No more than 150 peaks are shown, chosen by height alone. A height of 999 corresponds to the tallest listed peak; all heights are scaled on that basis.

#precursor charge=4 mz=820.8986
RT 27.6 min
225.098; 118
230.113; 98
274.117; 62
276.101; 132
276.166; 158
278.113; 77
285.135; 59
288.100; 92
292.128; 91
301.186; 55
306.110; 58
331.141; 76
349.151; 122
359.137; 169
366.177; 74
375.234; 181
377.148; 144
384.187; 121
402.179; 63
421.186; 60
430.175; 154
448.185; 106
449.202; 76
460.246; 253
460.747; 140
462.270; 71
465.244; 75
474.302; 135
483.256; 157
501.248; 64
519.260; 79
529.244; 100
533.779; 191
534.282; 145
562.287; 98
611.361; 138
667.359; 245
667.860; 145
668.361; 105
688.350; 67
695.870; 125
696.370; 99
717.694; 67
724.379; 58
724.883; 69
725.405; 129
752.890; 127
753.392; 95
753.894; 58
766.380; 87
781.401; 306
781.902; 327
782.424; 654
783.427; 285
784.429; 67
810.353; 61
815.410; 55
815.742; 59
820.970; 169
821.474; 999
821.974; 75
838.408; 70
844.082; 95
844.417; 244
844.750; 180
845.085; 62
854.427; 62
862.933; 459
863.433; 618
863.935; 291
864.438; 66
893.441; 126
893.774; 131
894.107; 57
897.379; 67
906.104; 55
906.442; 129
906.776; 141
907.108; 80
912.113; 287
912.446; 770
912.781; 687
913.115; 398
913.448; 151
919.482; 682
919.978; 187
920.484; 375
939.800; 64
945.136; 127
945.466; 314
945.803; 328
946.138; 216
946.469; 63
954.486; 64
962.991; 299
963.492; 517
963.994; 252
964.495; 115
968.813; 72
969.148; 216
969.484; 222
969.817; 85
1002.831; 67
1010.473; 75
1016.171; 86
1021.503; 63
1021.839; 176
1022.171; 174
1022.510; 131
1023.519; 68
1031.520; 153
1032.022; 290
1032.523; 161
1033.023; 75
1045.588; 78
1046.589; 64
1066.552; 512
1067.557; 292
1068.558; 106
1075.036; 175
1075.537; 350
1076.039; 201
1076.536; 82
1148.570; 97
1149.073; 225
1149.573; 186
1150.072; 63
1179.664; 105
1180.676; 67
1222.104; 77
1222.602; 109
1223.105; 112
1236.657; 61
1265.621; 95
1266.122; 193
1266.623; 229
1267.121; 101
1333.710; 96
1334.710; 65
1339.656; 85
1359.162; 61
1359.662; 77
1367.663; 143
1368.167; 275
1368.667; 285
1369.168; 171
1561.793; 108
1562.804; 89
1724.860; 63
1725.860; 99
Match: AM(ox)GTAVGFSFFSHSIYGGGGPGIFHGNHVVTR - 99%
Modified residues: oxidation on M2
Formula: C149H214N42O41S
Monoisotopic mass: 3279.5672 Da
Bond coverage: 26 of 31
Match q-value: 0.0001
Source protein: Methyl-coenzyme M reductase II subunit beta (mrtB, P21111)
Residues: 352-383
Species: Methanothermobacter thermautotrophicus
Order not fixed by the main ion series: A1-M2, G7-F8, S14-I15, G22-I23, T31-R32
Peak assignments:
- internal-SH, 225.098
- internal-GTA, 230.113
- internal-GFS-H2O, 274.117
- b3+, 276.101
- y2+, 276.166
- internal-YGG, 278.113
- internal-FH, 285.135
- internal-M(ox)GT-H2O, 288.100
- internal-GFS, 292.128
- internal-M(ox)GT, 306.110
- a4+, 349.151
- b4-H2O+, 359.137
- y3+, 375.234
- b4+, 377.148
- b5-CH4SO+, 384.187
- b5-H2O+, 430.175
- b5+, 448.185
- y8++, 460.246
- y8++ 13C, 460.747
- y4+, 474.302
- y14+++, 483.256
- internal-HSIY, 501.248
- b6-H2O+, 529.244
- y9++, 533.779
- y9++ 13C, 534.282
- y5+, 611.361
- y12++, 667.359
- y12++ 13C, 667.860
- y12++ 13C2, 668.361
- y13++, 695.870
- y13++ 13C, 696.370
- y14++, 724.379
- y14++ 13C, 724.883
- y6+, 725.405
- y15++, 752.890
- y15++ 13C, 753.392
- y15++ 13C2, 753.894
- y30++++, 766.380
- y16++, 781.401
- y16++ 13C, 781.902
- y7+, 782.424
- y7+ 13C, 783.427
- y7+ 13C2, 784.429
- y24+++, 844.082
- y24+++ 13C, 844.417
- y24+++ 13C2, 844.750
- y24+++ 13C3, 845.085
- y17-NH3++, 854.427
- y17++, 862.933
- y17++ 13C, 863.433
- y17++ 13C2, 863.935
- y17++ 13C3, 864.438
- y26+++, 912.113
- y26+++ 13C, 912.446
- y26+++ 13C2, 912.781
- y26+++ 13C3, 913.115
- y8+, 919.482
- y8+ 13C, 920.484
- y27+++, 945.136
- y27+++ 13C, 945.466
- y27+++ 13C2, 945.803
- y27+++ 13C3, 946.138
- y19-NH3++, 954.486
- y19++, 962.991
- y19++ 13C, 963.492
- y19++ 13C2, 963.994
- y19++ 13C3, 964.495
- y28+++, 968.813
- y28+++ 13C, 969.148
- y28+++ 13C2, 969.484
- y28+++ 13C3, 969.817
- y30+++, 1021.503
- y30+++ 13C, 1021.839
- y30+++ 13C2, 1022.171
- y30+++ 13C3, 1022.510
- y20++, 1031.520
- y20++ 13C, 1032.022
- y20++ 13C2, 1032.523
- y20++ 13C3, 1033.023
- y9+, 1066.552
- y9+ 13C, 1067.557
- y9+ 13C2, 1068.558
- y21++, 1075.036
- y21++ 13C, 1075.537
- y21++ 13C2, 1076.039
- y21++ 13C3, 1076.536
- y22++, 1148.570
- y22++ 13C, 1149.073
- y22++ 13C2, 1149.573
- y22++ 13C3, 1150.072
- y23++, 1222.104
- y23++ 13C, 1222.602
- y23++ 13C2, 1223.105
- y11+, 1236.657
- y24++, 1265.621
- y24++ 13C, 1266.122
- y24++ 13C2, 1266.623
- y24++ 13C3, 1267.121
- y12+, 1333.710
- y12+ 13C, 1334.710
- y26-NH3++, 1359.162
- y26-NH3++ 13C, 1359.662
- y26++, 1367.663
- y26++ 13C, 1368.167
- y26++ 13C2, 1368.667
- y26++ 13C3, 1369.168
- y16+, 1561.793
- y16+ 13C, 1562.804
- y17+, 1724.860
- y17+ 13C, 1725.860

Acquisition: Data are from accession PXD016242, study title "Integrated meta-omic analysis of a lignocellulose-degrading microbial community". Cleaved with trypsin. Fragment spectra were generated by HCD and measured on Q Exactive.